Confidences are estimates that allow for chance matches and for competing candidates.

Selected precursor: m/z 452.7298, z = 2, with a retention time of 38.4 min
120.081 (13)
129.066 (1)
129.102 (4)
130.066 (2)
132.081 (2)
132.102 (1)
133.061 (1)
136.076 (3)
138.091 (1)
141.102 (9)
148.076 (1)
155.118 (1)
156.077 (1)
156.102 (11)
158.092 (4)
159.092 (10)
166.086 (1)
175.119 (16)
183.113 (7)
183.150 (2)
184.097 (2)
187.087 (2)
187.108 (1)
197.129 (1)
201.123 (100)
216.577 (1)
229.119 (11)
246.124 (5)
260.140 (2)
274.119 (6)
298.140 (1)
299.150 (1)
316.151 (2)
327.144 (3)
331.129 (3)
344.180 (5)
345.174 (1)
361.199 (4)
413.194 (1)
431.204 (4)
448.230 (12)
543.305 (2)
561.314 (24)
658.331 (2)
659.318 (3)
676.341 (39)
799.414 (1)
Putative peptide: DIDLSWR
Match probability: 99%
Theoretical neutral mass: 903.4450 Da; Precursor error: +0.0 ppm; Explained intensity: 73%; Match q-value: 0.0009; From protein: p-loop containing nucleoside triphosphate hydrolase protein (AA0117_g2898, A0A177DTC5); Location: 129-135; Order taken from the database: D1-I2
Interpreted peaks:
y1 175.119
y2 361.199
y3 448.230
y4 561.314
y5 676.341
b2 229.119
y1-NH3 158.092
y3-NH3 431.204
y4-H2O 543.305
y5-H2O 658.331
y5-NH3 659.318
a2 201.123
a3 316.151
internal SW-CO 246.124
internal SW 274.119
imm W 159.092

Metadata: Conditions of this sample: organism: Alternaria alternata; material: resting conidia. The digesting enzyme was trypsin. MS used: Q Exactive.